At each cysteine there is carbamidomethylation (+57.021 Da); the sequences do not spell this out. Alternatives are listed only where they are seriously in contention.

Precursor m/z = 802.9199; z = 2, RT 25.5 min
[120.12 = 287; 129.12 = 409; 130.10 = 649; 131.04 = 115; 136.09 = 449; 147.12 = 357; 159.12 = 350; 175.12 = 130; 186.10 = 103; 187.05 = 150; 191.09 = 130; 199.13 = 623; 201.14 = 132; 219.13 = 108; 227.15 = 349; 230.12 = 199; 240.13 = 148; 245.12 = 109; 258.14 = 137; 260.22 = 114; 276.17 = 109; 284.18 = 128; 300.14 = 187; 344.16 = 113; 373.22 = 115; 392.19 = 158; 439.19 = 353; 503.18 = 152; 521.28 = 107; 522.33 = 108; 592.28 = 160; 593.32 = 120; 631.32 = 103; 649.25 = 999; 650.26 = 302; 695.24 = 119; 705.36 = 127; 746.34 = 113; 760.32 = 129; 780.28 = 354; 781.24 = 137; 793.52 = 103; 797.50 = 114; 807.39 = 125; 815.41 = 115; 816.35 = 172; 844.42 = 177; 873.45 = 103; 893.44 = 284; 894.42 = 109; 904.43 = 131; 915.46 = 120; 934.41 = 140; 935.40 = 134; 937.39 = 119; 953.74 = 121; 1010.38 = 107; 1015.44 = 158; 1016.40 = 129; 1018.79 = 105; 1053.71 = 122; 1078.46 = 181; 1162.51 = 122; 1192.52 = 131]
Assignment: ILGENGQLMPIYEK
ID confidence: 99%
Molecular formula: C72H117N17O22S
Precursor mass error: -1.7 ppm
Cleavages seen: 11 of 13
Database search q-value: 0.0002
Protein's organism: Drosophila melanogaster
Measured neutral mass: 1603.825 Da
Residues the ladder does not order: G6-Q7, P10-I11
Explained peaks: 129.12 is y1-H2O, 130.10 is y1-NH3, 136.09 is imm Y, 147.12 is y1, 199.13 is a2, 227.15 is b2, 258.14 is y2-H2O, 276.17 is y2, 284.18 is b3, 439.19 is y3, 631.32 is y5-H2O, 649.25 is y5, 650.26 is y5 isotope, 695.24 is b7-NH3, 746.34 is y13^2, 780.28 is y6, 781.24 is y6 isotope, 807.39 is b8-H2O, 893.44 is y7, 894.42 is y7 isotope, 1078.46 is y9, 1192.52 is y10

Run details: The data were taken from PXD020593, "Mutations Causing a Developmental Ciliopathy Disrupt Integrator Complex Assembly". The study covers Drosophila melanogaster and Homo sapiens. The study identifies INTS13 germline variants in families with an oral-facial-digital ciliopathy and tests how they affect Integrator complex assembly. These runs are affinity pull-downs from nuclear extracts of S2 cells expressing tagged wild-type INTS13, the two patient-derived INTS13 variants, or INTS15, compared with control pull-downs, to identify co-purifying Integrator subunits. The sample: strain: S2. The digest was prepared with trypsin. Source instrument: Orbitrap Fusion. Fragment masses are of low resolution, good to about 0.5 m/z.